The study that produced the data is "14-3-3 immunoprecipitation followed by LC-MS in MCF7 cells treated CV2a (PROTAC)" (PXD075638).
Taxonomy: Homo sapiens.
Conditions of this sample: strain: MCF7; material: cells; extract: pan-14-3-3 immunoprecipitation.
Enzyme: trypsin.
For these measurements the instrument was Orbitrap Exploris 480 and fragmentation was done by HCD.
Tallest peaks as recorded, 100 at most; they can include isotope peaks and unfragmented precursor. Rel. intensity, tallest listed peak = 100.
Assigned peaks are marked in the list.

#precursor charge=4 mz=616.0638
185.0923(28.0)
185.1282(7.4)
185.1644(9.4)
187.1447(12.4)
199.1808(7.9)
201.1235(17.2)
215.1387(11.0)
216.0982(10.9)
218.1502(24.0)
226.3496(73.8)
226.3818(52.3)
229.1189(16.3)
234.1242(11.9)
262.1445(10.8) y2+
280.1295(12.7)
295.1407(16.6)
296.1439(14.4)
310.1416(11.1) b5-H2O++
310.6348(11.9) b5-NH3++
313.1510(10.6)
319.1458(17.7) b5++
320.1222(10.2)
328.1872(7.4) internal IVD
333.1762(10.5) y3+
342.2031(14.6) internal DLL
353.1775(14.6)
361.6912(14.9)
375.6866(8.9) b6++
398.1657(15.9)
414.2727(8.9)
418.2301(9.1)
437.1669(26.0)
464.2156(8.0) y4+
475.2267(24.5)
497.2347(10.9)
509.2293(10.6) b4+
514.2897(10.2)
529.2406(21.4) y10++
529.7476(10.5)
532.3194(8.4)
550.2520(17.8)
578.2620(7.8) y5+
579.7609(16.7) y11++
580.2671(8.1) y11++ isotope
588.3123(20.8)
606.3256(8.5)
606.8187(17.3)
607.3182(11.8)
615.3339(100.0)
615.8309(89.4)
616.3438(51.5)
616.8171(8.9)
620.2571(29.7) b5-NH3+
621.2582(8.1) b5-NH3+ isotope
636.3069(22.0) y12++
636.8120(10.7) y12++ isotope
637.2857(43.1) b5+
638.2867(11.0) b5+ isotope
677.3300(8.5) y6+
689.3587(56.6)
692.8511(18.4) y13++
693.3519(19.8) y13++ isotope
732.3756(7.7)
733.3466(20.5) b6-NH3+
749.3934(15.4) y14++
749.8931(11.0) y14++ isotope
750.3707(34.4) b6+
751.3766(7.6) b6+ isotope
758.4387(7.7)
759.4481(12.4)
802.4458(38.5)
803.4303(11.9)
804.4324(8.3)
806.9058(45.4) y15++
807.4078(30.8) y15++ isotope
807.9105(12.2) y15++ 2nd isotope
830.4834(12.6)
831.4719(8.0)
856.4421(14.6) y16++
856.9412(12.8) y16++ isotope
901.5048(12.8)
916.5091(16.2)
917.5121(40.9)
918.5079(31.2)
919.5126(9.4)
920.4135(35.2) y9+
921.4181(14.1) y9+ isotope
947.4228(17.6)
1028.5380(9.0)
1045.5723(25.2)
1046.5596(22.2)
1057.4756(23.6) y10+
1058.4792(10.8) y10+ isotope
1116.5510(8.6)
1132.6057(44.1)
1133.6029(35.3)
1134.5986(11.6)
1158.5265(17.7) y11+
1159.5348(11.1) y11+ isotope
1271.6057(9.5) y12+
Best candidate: QGHWQIVDLLLTHGADVNMADK (99%)
Modifications: none
Explained intensity: 34%
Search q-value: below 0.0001
Source protein: Protein TANC2 (TANC2, Q9HCD6)
Neutral mass: 2460.226 Da
Order not fixed by the main ion series: Q1-W4, G14-D16, D21-K22